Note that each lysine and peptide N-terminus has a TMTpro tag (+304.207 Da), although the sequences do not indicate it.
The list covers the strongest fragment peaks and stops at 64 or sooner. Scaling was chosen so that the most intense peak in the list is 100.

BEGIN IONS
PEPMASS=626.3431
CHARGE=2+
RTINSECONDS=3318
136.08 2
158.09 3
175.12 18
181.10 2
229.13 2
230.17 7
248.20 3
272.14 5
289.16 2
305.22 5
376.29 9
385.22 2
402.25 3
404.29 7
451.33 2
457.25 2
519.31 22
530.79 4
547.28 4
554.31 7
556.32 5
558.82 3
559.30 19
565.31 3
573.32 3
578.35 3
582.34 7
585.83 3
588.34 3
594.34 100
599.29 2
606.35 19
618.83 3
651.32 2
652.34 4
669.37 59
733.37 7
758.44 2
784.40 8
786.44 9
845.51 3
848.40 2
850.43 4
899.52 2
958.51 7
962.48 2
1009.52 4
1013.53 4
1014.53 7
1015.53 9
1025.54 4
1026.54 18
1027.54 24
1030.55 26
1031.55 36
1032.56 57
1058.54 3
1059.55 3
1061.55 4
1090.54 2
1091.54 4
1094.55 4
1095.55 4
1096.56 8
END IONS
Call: VDSPM(+15.99)LNR - high
PTMs: oxidation on M5; Mass error: +8.2 ppm; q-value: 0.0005; Protein match: Serine/threonine-protein kinase BRSK2 (Brsk2, Q69Z98); Protein positions: 366-373; Neutral mass: 1250.672 Da
Fragment matches:
158.09 y1-NH3+
175.12 y1+
272.14 y2-NH3+
289.16 y2+
305.22 intact tag
376.29 a1+
385.22 y3-NH3+
402.25 y3+
404.29 b1+
519.31 b2+
578.35 a3+
582.34 y5-CH4SO+
588.34 b3-H2O+
594.34 p-CH4SO++
606.35 b3+
669.37 y6-CH4SO+
733.37 y6+
784.40 y7-CH4SO+
786.44 b5-CH4SO+
848.40 y7+
850.43 b5+
899.52 b6-CH4SO+
1059.55 b7-H2O+

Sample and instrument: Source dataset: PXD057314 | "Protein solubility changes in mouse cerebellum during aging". Organism: Mus musculus. Sample details: run type: fraction series; material: cerebellum; fraction: 64. Digestion enzyme: trypsin. Tandem mass spectra were obtained on Orbitrap Exploris 480 by means of HCD fragmentation.